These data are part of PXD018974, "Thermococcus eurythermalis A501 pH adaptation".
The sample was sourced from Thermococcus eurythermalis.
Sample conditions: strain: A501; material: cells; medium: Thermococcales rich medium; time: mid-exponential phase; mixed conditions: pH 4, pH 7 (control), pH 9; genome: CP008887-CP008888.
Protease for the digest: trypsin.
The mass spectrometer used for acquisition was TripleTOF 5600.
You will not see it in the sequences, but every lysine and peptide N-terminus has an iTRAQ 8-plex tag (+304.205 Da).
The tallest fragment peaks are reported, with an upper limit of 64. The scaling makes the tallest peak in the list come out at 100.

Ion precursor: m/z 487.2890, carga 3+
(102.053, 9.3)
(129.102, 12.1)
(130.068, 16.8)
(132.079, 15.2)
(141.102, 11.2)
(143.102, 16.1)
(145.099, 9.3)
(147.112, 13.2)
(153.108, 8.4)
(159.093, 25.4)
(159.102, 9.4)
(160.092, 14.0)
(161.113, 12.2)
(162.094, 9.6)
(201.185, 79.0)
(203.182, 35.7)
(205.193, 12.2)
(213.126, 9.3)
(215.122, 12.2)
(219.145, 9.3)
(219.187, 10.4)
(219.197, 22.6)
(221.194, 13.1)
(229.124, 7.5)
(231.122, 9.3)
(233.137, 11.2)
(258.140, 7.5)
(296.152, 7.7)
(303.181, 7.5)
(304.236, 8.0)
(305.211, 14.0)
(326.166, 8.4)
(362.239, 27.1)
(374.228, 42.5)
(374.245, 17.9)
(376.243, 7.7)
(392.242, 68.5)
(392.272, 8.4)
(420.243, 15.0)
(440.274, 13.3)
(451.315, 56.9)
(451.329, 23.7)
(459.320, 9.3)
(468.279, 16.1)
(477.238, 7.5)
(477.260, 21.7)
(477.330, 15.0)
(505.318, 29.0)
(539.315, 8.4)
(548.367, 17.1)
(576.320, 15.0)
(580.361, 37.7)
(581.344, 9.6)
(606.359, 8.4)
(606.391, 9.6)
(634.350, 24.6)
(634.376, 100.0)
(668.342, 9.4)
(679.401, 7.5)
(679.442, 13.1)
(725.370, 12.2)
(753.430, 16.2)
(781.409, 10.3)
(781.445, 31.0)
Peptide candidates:
1. SIEFVEK	0.99
Mods: only the fixed ones
Molecular formula: C53[13C]14H110N14[15N]2O19
Error: -6.3 ppm
Share of listed intensity explained: 33%
Backbone bonds with an ion: 6 of 6
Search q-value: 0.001
Protein's organism: Thermococcus eurythermalis
Order not shown by the fragments: none
Peak annotations: E immonium at 102.053 | tag ion at 305.211 | b1 at 392.242 | y1 at 451.315 | a2 at 477.330 | b2 at 505.318 | y2 at 580.361 | a3 at 606.391 | b3 at 634.376 | y3 at 679.442 | b4 at 781.445